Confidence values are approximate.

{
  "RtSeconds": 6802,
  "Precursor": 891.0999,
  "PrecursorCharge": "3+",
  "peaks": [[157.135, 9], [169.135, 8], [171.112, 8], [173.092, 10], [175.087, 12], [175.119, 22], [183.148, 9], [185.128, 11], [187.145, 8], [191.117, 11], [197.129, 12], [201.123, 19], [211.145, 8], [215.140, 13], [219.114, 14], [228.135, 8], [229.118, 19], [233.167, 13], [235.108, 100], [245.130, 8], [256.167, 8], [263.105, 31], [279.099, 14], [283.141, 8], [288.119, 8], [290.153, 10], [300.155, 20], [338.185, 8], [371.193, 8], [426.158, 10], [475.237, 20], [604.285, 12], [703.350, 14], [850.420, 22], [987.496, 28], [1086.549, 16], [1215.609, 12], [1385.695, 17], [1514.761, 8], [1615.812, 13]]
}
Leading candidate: DFYDLAAFITEGLEVHFVEHYR (prob. 0.99)
PTMs: none | Chemical formula: C126H175N29O36 | Monoisotopic mass: 2670.2755 Da | Precursor error: +0.9 ppm | Share of listed intensity explained: 85% | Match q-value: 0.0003 | Protein: Lon protease homolog, mitochondrial (LONP1, P36776) | Position in protein: 919-940 | Order not fixed by the main ion series: D1-F2, D4-I9, G12-L13
Fragment matches: a2 (235.108), b2 (263.105), y7 (987.496), y1 (175.119), y6 (850.420), DLA internal (300.155), y3 (475.237), DL-CO internal (201.123), DL internal (229.118), y11 (1385.695), y8 (1086.549), YD internal (279.099), y5 (703.350), AF internal (219.114), y13 (1615.812), IT internal (215.140), y9 (1215.609), y4 (604.285), IT-H2O internal (197.129), AF-CO internal (191.117), LA internal (185.128), b3 (426.158), LA-CO internal (157.135), GL internal (171.112), DLAA internal (371.193), TEG internal (288.119), y2 (338.185), y12 (1514.761), IT-CO internal (187.145), LAA internal (256.167)

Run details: Taxonomy: Homo sapiens. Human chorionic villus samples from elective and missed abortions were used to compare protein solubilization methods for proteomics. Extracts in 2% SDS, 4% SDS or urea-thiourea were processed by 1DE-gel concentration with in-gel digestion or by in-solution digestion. Sample conditions: material: chorionic villus. The digesting enzyme was trypsin. Instrument used: Q Exactive.